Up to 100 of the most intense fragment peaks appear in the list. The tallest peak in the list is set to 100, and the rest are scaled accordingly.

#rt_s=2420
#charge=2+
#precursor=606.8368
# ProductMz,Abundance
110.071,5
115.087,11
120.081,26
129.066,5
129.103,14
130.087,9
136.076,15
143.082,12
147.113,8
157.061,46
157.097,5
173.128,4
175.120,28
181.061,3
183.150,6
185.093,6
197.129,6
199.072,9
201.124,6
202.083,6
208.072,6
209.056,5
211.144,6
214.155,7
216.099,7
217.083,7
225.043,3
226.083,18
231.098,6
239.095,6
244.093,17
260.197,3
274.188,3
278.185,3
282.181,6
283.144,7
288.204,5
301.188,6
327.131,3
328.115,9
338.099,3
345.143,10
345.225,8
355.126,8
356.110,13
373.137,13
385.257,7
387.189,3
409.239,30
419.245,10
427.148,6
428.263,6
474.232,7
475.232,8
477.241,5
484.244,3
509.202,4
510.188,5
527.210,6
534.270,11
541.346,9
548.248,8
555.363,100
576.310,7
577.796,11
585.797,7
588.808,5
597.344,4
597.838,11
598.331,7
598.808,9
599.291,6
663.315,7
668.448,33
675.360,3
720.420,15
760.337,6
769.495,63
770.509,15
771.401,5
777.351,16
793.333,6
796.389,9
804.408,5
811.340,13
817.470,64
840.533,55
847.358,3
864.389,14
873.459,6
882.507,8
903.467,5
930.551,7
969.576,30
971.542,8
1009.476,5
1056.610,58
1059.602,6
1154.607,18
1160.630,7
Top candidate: [Acetyl]-NSEATLPIAVR
Chance of being right: 0.99
Molecular formula: C52H89N15O18; Theoretical neutral mass: 1211.6510 Da; Matched intensity: 47%; Cleavages seen: 9 of 10; Order taken from the database: P7-I8
Peak assignments: 129.066 = a1 | 157.061 = b1 | 175.120 = y1 | 183.150 = internal LP-CO | 199.072 = internal SE-H2O | 211.144 = internal LP | 216.099 = a2 | 217.083 = internal SE | 226.083 = b2-H2O | 244.093 = b2 | 274.188 = y2 | 278.185 = y5^2 | 282.181 = internal PIA | 345.143 = a3 | 345.225 = y3 | 355.126 = b3-H2O | 356.110 = b3-NH3 | 373.137 = b3 | 427.148 = b4-NH3 | 527.210 = b5-H2O | 555.363 = y5 | 668.448 = y6 | 769.495 = y7 | 840.533 = y8 | 969.576 = y9 | 1056.610 = y10

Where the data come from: The sample derives from Homo sapiens. Peptides were generated by digestion with trypsin. Fragmented by HCD.